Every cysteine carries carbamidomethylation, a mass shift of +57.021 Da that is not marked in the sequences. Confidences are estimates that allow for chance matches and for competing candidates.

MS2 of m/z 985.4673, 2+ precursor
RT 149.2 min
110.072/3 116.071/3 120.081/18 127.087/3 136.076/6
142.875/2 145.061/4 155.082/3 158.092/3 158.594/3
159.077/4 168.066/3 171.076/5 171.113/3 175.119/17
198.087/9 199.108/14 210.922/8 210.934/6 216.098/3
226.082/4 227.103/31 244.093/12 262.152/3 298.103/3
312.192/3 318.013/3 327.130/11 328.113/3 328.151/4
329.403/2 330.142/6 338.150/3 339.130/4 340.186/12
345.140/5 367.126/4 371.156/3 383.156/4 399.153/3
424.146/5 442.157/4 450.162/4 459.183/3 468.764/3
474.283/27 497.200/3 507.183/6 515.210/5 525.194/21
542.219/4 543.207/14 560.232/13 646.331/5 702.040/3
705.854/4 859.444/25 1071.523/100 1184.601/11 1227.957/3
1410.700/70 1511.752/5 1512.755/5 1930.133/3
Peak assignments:
175.119	y(1)
474.283	y(3)
646.331	y(5)
859.444	y(7)
1071.523	y(9)
1184.601	y(10)
1410.700	y(12)
705.854	y(12)²⁺
1511.752	y(13)
145.061	b(2)
216.098	b(3)
330.142	b(4)
459.183	b(5)
560.232	b(6)
158.092	y(1)-NH3
198.087	b(3)-H2O
442.157	b(5)-NH3
542.219	b(6)-H2O
543.207	b(6)-NH3
159.077	int. SA
171.113	int. TP-CO
199.108	int. TP
226.082	int. NE-H2O
227.103	int. PE
244.093	int. NE
327.130	int. PDN
328.151	int. ETP
340.186	int. PEI
345.140	int. NET
1512.755	y(13) iso1
Best match: GSANETPEIPDNVGDWLR
Conf.: very strong
Other contenders: none
Molecular formula: C84H128N24O31 | Calculated monoisotopic mass: 1968.9177 Da | Precursor mass error: +1.2 ppm | Share of listed intensity explained: 74% | Bond coverage: 11 of 17 | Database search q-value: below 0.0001 | Source protein: Mitochondrial import receptor subunit TOM6 homolog (TOMM6, Q96B49) | Residues: 12-29 | Organism: Homo sapiens | Specificity: one end was not made by the enzyme | Order not fixed by the main ion series: G1-S2, P7-E8, P10-D11, N12-V13, G14-D15, W16-L17

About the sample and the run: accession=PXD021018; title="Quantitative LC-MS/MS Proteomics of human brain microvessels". Derived from Homo sapiens. Recorded for this sample: material: brain microvessels; extract: tryptic peptides (FASP). The protease used was trypsin. Run on Q Exactive HF, fragmented with HCD.